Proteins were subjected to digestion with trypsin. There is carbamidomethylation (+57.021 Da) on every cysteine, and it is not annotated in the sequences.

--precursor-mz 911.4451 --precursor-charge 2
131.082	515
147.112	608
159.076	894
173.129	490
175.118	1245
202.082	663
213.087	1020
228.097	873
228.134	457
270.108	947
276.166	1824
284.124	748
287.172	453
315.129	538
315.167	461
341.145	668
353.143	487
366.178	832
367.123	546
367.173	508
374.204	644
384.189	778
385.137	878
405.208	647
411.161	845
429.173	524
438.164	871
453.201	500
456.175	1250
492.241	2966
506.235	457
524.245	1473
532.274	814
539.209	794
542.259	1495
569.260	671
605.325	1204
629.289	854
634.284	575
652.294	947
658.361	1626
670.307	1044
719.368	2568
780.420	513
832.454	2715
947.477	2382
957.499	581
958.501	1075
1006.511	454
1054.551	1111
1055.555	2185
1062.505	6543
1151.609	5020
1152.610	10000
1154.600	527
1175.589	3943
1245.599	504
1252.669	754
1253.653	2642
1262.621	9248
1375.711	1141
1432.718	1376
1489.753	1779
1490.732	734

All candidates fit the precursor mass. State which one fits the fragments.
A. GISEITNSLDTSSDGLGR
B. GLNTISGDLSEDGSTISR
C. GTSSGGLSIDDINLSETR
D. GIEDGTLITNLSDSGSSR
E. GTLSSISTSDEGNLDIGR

Candidate C. The number of matched b and y ions is 1 for A, 2 for B, 15 for C, 1 for D and 2 for E.

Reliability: almost certain, 99%
Interpreted peaks: 175.118 y1, 276.166 y2, 405.208 y3, 492.241 y4, 605.325 y5, 719.368 y6, 832.454 y7, 947.477 y8, 1062.505 y9, 1175.589 y10, 1262.621 y11, 1375.711 y12, 1432.718 y13, 1489.753 y14, 159.076 b2, 1245.599 y11-NH3, 228.097 b3-H2O, 315.129 b4-H2O, 429.173 b6-H2O, 542.259 b7-H2O, 629.289 b8-H2O, 131.082 a2, 202.082 int(SGG), 228.134 int(IN), 315.167 int(NLS)